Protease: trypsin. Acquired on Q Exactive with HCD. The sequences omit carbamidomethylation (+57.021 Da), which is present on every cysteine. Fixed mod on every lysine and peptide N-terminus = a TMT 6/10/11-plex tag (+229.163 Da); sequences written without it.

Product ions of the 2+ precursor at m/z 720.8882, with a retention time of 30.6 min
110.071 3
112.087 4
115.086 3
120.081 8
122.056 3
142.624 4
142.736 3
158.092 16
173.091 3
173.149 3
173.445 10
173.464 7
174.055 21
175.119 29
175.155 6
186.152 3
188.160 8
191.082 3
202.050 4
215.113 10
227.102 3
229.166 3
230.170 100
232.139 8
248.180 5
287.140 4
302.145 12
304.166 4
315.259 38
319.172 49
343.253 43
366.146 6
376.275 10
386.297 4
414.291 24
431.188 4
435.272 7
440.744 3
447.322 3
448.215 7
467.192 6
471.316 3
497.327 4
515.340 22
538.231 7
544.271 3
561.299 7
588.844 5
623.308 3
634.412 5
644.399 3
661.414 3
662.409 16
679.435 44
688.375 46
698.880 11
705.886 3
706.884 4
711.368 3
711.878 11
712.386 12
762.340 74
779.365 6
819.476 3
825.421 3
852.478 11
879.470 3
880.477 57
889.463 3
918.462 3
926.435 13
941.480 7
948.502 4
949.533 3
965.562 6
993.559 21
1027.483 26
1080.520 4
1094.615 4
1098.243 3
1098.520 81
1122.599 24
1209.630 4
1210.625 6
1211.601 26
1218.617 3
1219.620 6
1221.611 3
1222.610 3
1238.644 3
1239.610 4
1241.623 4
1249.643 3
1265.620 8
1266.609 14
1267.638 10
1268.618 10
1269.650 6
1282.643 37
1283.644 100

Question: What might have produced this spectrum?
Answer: IATFW[+31.9898]IESGR (highly likely)

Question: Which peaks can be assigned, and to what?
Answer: 175.119 [y1], 232.139 [y2], 319.172 [y3], 448.215 [y4], 561.299 [y5], 779.365 [y6], 926.435 [y7], 1027.483 [y8], 1098.520 [y9], 343.253 [b1], 414.291 [b2], 515.340 [b3], 662.409 [b4], 880.477 [b5], 993.559 [b6], 1122.599 [b7], 1209.630 [b8], 158.092 [y1-NH3], 215.113 [y2-NH3], 302.145 [y3-NH3], 431.188 [y4-NH3], 544.271 [y5-NH3], 762.340 [y6-NH3], 497.327 [b3-H2O], 644.399 [b4-H2O], 315.259 [a1], 386.297 [a2], 634.412 [a4], 852.478 [a5], 965.562 [a6], 711.878 [prec-H2O++], 173.091 [int(AT)], 366.146 [int(FW[+31.9898])], 467.192 [int(TFW[+31.9898])], 538.231 [int(ATFW[+31.9898])], 112.087 [R-NH3 immonium], 120.081 [F immonium], 230.170 [intact tag], 712.386 [prec-H2O++ M+1], 1210.625 [b8 M+1]

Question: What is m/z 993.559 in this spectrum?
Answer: Ion b6 is the peak at m/z 993.559: the first 6 residues (IATFWI), charge 1+.